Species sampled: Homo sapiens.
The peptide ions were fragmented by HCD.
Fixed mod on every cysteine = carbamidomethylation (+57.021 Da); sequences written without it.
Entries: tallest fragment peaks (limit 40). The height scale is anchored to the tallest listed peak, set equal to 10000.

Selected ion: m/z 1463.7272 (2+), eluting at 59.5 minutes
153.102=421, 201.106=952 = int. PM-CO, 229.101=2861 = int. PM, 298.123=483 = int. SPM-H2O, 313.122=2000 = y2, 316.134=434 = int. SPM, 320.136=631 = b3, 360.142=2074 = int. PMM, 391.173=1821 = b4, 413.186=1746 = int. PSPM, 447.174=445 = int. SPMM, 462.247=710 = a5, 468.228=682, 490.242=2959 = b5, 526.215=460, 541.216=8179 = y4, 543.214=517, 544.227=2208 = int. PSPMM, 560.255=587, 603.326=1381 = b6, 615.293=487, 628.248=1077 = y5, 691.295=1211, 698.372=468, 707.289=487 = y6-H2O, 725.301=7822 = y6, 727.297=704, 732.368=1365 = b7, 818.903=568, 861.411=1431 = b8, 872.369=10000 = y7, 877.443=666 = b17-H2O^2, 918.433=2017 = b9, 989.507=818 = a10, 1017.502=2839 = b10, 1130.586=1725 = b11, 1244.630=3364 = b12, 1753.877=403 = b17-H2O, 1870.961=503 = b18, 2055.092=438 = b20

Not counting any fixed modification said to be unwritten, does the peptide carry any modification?
Yes. Modification list: cyclisation to pyroglutamate on the N-terminus.

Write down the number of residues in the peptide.
The peptide has 27 residues.

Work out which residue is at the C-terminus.
Y, that is, tyrosine.

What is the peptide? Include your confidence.
[-17.0265]-QHAAVLEEGVLNPETTVVAIFPSPMMY, probability 99%

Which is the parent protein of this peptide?
Bifunctional 3'-phosphoadenosine 5'-phosphosulfate synthase 1 (PAPSS1, O43252), residues 471 to 497.

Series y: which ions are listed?
y2, y4, y5, y6 and y7.

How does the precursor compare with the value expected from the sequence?
The calculated value is m/z 1463.7219, and the resulting error is +3.6 ppm.